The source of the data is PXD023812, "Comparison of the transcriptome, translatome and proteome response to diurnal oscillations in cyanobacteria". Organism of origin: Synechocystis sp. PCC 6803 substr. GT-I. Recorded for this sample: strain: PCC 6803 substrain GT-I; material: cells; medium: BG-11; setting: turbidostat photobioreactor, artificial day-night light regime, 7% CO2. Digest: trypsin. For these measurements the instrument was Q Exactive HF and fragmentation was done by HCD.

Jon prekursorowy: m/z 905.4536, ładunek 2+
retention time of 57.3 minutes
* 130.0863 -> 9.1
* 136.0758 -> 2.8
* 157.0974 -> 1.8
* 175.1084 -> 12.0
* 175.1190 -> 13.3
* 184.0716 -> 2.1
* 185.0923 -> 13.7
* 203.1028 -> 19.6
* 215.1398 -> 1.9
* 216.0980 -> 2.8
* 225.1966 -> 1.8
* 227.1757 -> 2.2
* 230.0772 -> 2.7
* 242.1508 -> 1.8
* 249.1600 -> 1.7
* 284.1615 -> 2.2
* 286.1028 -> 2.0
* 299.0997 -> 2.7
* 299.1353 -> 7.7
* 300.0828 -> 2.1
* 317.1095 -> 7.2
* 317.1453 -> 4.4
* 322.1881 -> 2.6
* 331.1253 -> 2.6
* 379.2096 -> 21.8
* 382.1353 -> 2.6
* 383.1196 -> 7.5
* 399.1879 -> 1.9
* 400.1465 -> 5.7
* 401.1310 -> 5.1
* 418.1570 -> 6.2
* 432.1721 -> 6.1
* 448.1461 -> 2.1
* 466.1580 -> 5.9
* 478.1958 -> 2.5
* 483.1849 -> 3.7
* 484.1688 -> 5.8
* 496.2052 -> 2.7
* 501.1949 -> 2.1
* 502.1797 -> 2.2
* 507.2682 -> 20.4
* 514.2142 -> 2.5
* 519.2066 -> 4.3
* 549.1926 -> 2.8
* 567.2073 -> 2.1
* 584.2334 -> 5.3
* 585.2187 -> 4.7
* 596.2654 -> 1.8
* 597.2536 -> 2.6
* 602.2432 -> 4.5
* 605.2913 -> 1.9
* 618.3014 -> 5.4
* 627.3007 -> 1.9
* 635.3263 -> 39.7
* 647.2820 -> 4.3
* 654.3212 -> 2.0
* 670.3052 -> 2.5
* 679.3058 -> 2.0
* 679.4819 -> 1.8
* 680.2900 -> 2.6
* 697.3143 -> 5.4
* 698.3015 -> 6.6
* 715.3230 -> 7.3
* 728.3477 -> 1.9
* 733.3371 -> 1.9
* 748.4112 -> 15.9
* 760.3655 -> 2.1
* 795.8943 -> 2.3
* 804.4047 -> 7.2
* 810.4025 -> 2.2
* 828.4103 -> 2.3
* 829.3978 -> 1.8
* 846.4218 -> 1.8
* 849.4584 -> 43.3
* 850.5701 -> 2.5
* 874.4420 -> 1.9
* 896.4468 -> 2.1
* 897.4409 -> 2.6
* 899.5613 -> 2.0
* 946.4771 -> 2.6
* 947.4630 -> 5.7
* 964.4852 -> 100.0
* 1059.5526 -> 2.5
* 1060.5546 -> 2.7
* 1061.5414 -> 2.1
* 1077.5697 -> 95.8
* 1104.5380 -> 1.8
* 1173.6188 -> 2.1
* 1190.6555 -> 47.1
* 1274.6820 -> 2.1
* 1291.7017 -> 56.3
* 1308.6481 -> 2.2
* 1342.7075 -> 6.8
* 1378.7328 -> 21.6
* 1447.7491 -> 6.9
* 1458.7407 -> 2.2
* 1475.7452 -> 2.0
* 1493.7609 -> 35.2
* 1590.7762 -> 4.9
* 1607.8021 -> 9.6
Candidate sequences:
1. TTNN(deam)STLLDTIQQGFR (prob. 99%)
Modified residues: deamidation on N4; Error: +1.2 ppm; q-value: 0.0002; From protein: Uncharacterized thylakoid-associated protein sll0982 (sll0982, P73152); Protein positions: 2-17; Species: Synechocystis sp.
What each peak is: {"a_2": 175.1084, "y_1": 175.1190, "b_2-H2O": 185.0923, "b_2": 203.1028, "int(TL)": 215.1398, "int(TN)": 216.0980, "int(LL)": 227.1757, "int(NN(deam))": 230.0772, "int(IQ)": 242.1508, "int(NN(deam)S-H2O)": 299.0997, "b_3-H2O": 299.1353, "int(NN(deam)S)": 317.1095, "b_3": 317.1453, "y_2": 322.1881, "int(TNN(deam))": 331.1253, "y_3": 379.2096, "int(TNN(deam)S)": 418.1570, "b_4": 432.1721, "b_5-H2O": 501.1949, "b_5-NH3": 502.1797, "y_4": 507.2682, "b_5": 519.2066, "b_6-H2O": 602.2432, "y_5-NH3": 618.3014, "y_5": 635.3263, "b_7-H2O": 715.3230, "b_7": 733.3371, "y_6": 748.4112, "y_14-NH3(2+)": 795.8943, "y_14(2+)": 804.4047, "b_8-H2O": 828.4103, "b_8-NH3": 829.3978, "b_8": 846.4218, "y_7": 849.4584, "precursor-H2O(2+)": 896.4468, "y_8-H2O": 946.4771, "y_8-NH3": 947.4630, "y_8": 964.4852, "y_9-H2O": 1059.5526, "y_9-H2O iso1": 1060.5546, "y_9": 1077.5697, "y_10-NH3": 1173.6188, "y_10": 1190.6555, "y_11-NH3": 1274.6820, "y_11": 1291.7017, "y_12": 1378.7328, "y_13-H2O": 1475.7452, "y_13": 1493.7609, "y_14-NH3": 1590.7762, "y_14": 1607.8021}